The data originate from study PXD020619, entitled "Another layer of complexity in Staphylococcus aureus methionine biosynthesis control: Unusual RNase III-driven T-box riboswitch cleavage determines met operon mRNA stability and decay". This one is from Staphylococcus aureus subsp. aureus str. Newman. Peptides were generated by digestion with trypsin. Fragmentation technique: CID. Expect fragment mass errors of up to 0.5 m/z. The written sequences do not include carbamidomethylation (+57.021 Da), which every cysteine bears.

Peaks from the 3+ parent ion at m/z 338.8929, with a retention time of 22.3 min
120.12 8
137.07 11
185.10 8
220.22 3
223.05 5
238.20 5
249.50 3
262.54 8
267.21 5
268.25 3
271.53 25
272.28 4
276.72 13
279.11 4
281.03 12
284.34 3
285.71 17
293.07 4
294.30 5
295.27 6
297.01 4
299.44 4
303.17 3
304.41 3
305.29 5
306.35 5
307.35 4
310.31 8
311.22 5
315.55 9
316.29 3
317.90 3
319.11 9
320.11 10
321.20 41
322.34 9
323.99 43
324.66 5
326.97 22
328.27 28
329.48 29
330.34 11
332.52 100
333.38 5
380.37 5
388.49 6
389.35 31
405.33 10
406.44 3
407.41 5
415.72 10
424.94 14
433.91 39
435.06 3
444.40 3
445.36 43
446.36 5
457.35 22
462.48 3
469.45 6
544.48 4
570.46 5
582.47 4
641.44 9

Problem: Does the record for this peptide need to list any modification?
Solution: Affirmative: a heavy SILAC label on K2, a heavy SILAC label on K3 and a heavy SILAC label on R8.

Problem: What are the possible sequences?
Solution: TK[Label:13C(6)15N(2)]K[Label:13C(6)15N(2)]PVIFR[Label:13C(6)15N(4)], 99%

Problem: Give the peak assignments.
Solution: 332.52 (y(2)); 445.36 (y(3)); 321.20 (y(5) 2+); 389.35 (y(6) 2+); 457.35 (y(7) 2+); 285.71 (b(5) 2+); 276.72 (b(5)-H2O 2+); 415.72 (b(7) 2+); 641.44 (y(5)); 185.10 (y(1)); 120.12 (Imm-F); 238.20 (b(2)); 446.36 (y(3) isotope); 570.46 (b(5)); 544.48 (y(4)); 220.22 (b(2)-H2O)

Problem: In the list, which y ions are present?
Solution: y1, y2, y3, y4, y5, y6 and y7.

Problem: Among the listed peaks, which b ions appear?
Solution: b2, b5 and b7.

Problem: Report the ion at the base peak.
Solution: The peak at m/z 332.52 is the ion y(2), which here means the last 2 residues (FR), charge 1+.